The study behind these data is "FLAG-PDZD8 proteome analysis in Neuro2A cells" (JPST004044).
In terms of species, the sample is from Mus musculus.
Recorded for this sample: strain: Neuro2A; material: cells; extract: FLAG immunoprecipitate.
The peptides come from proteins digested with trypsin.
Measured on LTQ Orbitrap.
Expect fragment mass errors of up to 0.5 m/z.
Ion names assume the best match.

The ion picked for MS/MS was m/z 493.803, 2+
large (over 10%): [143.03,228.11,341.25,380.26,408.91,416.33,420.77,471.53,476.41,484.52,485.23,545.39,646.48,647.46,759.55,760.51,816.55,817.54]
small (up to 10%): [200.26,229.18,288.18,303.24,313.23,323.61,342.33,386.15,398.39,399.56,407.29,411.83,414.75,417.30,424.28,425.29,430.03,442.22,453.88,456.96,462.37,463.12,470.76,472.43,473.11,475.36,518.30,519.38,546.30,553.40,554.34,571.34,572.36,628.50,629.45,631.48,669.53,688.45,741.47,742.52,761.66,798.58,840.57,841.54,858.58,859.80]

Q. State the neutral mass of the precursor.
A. Evaluating 2 × (m/z − 1.00728) gives 985.591 Da.

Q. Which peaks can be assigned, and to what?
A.
y2 +RK 303.24
y3 +I 416.33
y4 +E 545.39
y5 +T 646.48
y6 +L 759.55
y6 2+ 380.26
y7 +G 816.55
y7 2+ 408.91
b2 +(cam)-LG 228.11
b3 +L 341.25
b4 +T 442.22
b5 +E 571.34
b7 +IR 840.57
b7 2+ 420.77
y3-H2O 398.39
y5-H2O 628.50
y6-H2O 741.47
y7-H2O 798.58
b4-H2O 424.28
b5-H2O 553.40
a1 143.03
a2 200.26
a3 313.23
prec-H2O 2+ 485.23
y3 isotope 417.30
y4 isotope 546.30
b5 isotope 572.36
y5 isotope 647.46
y6 isotope 760.51
y7 isotope 817.54
b7 isotope 841.54

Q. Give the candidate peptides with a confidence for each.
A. (cam)-LGLTEIRK
How sure: 0.85

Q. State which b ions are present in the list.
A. b2, b3, b4, b5 and b7.

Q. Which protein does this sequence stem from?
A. U4/U6 small nuclear ribonucleoprotein Prp31 (Prpf31, Q8CCF0), residues 366 to 373.

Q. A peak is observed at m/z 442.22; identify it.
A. m/z 442.22, ion b4, the first 4 residues (LGLT), charge 1+.